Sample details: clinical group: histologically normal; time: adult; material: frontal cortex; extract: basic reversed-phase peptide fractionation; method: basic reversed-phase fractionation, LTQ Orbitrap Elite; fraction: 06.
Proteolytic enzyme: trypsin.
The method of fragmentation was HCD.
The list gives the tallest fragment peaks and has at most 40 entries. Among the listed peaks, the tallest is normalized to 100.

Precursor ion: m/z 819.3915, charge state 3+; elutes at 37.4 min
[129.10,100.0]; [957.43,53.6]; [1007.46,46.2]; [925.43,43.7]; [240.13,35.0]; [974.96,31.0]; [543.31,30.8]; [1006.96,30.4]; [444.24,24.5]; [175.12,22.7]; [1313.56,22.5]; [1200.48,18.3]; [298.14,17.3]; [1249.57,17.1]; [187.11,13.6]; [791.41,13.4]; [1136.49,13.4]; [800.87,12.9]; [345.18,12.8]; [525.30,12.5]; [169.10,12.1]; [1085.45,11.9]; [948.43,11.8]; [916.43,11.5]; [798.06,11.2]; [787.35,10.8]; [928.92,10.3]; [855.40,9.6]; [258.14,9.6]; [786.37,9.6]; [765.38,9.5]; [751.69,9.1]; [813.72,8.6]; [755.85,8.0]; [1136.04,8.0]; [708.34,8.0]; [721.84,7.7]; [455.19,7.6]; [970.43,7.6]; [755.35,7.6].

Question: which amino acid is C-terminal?
It is arginine (R).

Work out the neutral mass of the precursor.
2455.153 Da = 3 × (m/z − 1.00728).

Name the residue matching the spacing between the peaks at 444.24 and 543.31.
The difference is 99.07, which corresponds to valine (V), residue mass 99.07.

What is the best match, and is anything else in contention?
VSEKVGGAEGTKLDDDFKEM(ox)ER
How sure: high, 99%

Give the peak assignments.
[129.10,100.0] n/a; [957.43,53.6] y17++; [1007.46,46.2] y18++ isotope; [925.43,43.7] y17-CH4SO++; [240.13,35.0] int. EK-H2O; [974.96,31.0] y18-CH4SO++; [543.31,30.8] b5; [1006.96,30.4] y18++; [444.24,24.5] b4; [175.12,22.7] y1; [1313.56,22.5] y10; [1200.48,18.3] y9; [298.14,17.3] b3-H2O; [1249.57,17.1] y10-CH4SO; [187.11,13.6] b2; [791.41,13.4] y6-CH4SO; [1136.49,13.4] y9-CH4SO; [800.87,12.9] n/a; [345.18,12.8] int. SEK; [525.30,12.5] b5-H2O; [169.10,12.1] b2-H2O; [1085.45,11.9] y8; [948.43,11.8] y17-H2O++; [916.43,11.5] n/a; [798.06,11.2] prec-CH4SO+++; [787.35,10.8] n/a; [928.92,10.3] y16++; [855.40,9.6] y6; [258.14,9.6] int. EK; [786.37,9.6] y21+++; [765.38,9.5] n/a; [751.69,9.1] n/a; [813.72,8.6] n/a; [755.85,8.0] n/a; [1136.04,8.0] n/a; [708.34,8.0] y5; [721.84,7.7] n/a; [455.19,7.6] n/a; [970.43,7.6] y7; [755.35,7.6] n/a.